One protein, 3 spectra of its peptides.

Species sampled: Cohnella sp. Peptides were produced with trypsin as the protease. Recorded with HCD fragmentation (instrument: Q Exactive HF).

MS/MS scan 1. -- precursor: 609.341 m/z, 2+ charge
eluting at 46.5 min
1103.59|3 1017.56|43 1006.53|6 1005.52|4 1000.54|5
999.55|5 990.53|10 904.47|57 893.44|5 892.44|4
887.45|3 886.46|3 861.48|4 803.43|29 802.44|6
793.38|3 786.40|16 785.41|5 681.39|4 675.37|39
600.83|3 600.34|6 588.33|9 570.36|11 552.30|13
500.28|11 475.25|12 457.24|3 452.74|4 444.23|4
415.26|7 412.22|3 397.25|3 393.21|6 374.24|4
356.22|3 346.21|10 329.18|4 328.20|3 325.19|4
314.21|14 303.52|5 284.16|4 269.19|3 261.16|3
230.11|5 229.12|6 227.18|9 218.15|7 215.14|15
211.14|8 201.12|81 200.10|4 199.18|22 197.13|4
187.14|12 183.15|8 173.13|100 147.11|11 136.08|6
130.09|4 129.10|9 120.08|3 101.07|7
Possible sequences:
1. SILTQSLEQAK	almost certain
What each peak is: 147.11: y1, 218.15: y2, 346.21: y3, 475.25: y4, 588.33: y5, 675.37: y6, 803.43: y7, 904.47: y8, 452.74: y8^2+, 1017.56: y9, 201.12: b2, 314.21: b3, 415.26: b4, 129.10: y1-H2O, 130.09: y1-NH3, 328.20: y3-H2O, 329.18: y3-NH3, 457.24: y4-H2O, 785.41: y7-H2O, 786.40: y7-NH3, 393.21: y7-H2O^2+, 886.46: y8-H2O, 887.45: y8-NH3, 444.23: y8-NH3^2+, 999.55: y9-H2O, 500.28: y9-H2O^2+, 397.25: b4-H2O, 173.13: a2, 600.34: precursor-H2O^2+, 600.83: precursor-NH3^2+, 187.14: int(LT-CO), 197.13: int(LT-H2O), 199.18: int(IL-CO), 200.10: int(QA), 215.14: int(LT), 227.18: int(IL), 230.11: int(TQ), 101.07: imm Q

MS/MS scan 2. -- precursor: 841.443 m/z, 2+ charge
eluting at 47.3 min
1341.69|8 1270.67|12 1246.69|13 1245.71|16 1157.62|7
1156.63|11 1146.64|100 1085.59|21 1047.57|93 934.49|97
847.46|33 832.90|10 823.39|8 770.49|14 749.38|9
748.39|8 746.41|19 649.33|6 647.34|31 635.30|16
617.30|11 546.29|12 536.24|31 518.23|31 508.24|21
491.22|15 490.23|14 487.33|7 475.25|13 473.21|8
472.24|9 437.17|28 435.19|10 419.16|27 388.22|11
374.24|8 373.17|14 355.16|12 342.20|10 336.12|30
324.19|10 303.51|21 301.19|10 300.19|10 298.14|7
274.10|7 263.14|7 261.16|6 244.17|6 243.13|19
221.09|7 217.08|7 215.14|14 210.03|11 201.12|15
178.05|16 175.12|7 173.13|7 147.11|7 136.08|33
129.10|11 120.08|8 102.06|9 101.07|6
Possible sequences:
1. YGDTVVLSTVTASSGPK	almost certain
What each peak is: 147.11: y1, 244.17: y2, 301.19: y3, 388.22: y4, 475.25: y5, 546.29: y6, 647.34: y7, 746.41: y8, 847.46: y9, 934.49: y10, 1047.57: y11, 1146.64: y12, 1245.71: y13, 221.09: b2, 336.12: b3, 437.17: b4, 536.24: b5, 635.30: b6, 748.39: b7, 129.10: y1-H2O, 419.16: b4-H2O, 518.23: b5-H2O, 617.30: b6-H2O, 508.24: a5, 173.13: int(TV-CO), 201.12: int(TV), 217.08: int(DT), 274.10: int(GDT), 300.19: int(TVV), 373.17: int(GDTV), 136.08: imm Y

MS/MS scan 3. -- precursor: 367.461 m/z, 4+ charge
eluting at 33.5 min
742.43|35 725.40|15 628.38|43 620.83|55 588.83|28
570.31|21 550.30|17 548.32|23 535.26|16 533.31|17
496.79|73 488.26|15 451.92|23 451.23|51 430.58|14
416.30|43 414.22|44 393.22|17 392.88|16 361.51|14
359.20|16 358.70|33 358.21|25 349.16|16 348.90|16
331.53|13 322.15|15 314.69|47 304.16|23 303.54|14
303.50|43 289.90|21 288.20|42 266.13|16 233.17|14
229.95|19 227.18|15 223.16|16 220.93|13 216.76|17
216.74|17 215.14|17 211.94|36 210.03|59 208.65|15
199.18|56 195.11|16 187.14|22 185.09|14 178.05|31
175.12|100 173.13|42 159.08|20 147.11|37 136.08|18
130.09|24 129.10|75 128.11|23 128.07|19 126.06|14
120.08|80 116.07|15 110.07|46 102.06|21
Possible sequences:
1. IITM(ox)HINPDKIR	almost certain
What each peak is: 175.12: y1, 288.20: y2, 416.30: y3, 208.65: y3^2+, 628.38: y5, 314.69: y5^2+, 742.43: y6, 496.79: y8^2+, 331.53: y8^3+, 570.31: y9^2+, 620.83: y10^2+, 414.22: y10^3+, 451.92: y11^3+, 227.18: b2, 725.40: b6, 588.83: y10-CH4SO^2+, 548.32: b5-CH4SO, 199.18: a2, 110.07: imm H

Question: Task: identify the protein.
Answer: Polyribonucleotide nucleotidyltransferase (pnp, A0ABT6TIN8, Cohnella hashimotonis).

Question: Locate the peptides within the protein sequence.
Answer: YGDTVVLSTVTASSGPK (33-49), SILTQSLEQAK (516-526), IITMHINPDKIR (554-565).

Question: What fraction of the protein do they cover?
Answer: A total of 40 of 700 residues (6%).